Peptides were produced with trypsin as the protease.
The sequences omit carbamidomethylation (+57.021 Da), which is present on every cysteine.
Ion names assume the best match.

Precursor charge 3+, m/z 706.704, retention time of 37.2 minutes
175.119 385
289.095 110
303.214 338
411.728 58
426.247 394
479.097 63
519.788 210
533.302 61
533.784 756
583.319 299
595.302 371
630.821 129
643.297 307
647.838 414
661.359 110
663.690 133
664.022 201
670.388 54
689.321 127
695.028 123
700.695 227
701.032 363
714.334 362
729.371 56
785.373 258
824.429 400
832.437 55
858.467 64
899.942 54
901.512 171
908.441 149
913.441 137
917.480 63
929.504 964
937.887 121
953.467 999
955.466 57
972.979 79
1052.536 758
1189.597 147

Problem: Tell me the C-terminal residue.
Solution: R, arginine.

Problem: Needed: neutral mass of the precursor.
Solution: 2117.090 Da, where the mass equals 3 times (m/z − 1.00728).

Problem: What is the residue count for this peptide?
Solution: A total of 18 residues.

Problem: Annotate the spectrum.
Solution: y7+ at 953.467, b9+ at 929.504, y8+ at 1052.536, b10++ at 533.784, b12++ at 647.838, y6+ at 824.429, y1+ at 175.119, y9++ at 595.302, parent-NH3+++ at 701.032, y2+ at 303.214, b11++ at 583.319, parent-H2O+++ at 700.695, y17+++ iso1 at 664.022, a9+ at 901.512, b16++ at 908.441, y9+ at 1189.597, y17+++ at 663.690, y10++ at 630.821, y5+ at 661.359, b8+ at 858.467, y4+ at 533.302, b13++ at 729.371, b6+ at 670.388

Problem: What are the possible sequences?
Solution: ERGITISTAHVEYQTEKR (0.99)